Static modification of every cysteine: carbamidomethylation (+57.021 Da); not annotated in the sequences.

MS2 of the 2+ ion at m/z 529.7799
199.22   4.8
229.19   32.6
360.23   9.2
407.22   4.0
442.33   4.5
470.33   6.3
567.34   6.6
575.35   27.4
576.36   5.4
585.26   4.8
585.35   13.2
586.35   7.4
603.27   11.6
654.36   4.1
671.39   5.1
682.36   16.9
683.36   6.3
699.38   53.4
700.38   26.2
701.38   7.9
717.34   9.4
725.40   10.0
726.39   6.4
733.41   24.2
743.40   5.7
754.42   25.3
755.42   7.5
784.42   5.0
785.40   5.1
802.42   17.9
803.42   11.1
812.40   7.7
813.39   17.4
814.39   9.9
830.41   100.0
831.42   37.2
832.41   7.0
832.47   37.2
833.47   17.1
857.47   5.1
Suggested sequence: KVELDNMPL
Est. probability: 99%
Modifications: none
Theoretical neutral mass: 1057.5478 Da
Error: -2.4 ppm
Backbone bonds with an ion: 5 of 8
Protein match: Non-POU domain-containing octamer-binding protein (NONO, Q15233)
Protein's organism: Homo sapiens
Observed mass: 1057.545 Da
Peak labels:
mz,ion
229.19,y(2)
360.23,y(3)
442.33,a(4)
470.33,b(4)
567.34,b(5)-H2O
585.35,b(5)
671.39,a(6)
682.36,b(6)-NH3
683.36,b(6)-NH3 13C
699.38,b(6)
700.38,b(6) 13C
802.42,a(7)
812.40,b(7)-H2O
813.39,b(7)-NH3 or y(7)-H2O
830.41,b(7)
831.42,y(7)
832.41,y(7) 13C

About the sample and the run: Organism of origin: Homo sapiens. Sample details: material: neural retina; clinical group: healthy (no visual impairment). The digest was prepared with chymotrypsin. The mass spectrometer was timsTOF Pro 2. The fragment scans are low resolution (about ±0.5 m/z).